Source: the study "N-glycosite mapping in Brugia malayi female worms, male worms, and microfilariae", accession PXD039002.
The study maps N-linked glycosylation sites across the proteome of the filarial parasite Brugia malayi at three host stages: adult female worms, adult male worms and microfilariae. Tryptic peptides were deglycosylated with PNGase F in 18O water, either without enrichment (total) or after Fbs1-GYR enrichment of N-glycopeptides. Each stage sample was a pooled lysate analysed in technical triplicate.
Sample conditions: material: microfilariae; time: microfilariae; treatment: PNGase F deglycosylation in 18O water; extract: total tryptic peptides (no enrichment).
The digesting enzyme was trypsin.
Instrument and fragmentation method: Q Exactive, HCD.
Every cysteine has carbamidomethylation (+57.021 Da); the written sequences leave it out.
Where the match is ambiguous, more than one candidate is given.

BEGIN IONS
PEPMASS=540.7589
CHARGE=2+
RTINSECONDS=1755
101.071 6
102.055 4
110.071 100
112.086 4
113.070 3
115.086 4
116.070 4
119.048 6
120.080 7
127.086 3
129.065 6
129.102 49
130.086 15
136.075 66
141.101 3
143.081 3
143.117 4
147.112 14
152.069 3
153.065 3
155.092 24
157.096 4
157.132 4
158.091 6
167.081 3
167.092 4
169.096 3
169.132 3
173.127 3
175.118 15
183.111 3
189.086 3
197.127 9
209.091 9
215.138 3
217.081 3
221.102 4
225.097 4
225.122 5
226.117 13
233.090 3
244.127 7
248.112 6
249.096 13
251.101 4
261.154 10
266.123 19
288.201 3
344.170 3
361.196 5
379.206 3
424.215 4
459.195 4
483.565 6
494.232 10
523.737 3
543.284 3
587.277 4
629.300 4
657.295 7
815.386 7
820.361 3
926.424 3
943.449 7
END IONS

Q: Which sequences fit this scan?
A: HQIDYYNK
Confidence: 99%

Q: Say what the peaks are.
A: 110.071 -> imm. H, 136.075 -> imm. Y, 129.102 -> y1-H2O, 266.123 -> b2, 130.086 -> y1-NH3, 147.112 -> y1, 249.096 -> b2-NH3, 494.232 -> b4, 261.154 -> y2, 815.386 -> y6, 244.127 -> y2-NH3, 943.449 -> y7, 657.295 -> b5, 248.112 -> b2-H2O, 101.071 -> imm. Q, 361.196 -> b3-H2O, 587.277 -> y4, 459.195 -> b7-NH3^2+, 629.300 -> a5, 424.215 -> y3, 820.361 -> b6, 379.206 -> b3, 926.424 -> y7-NH3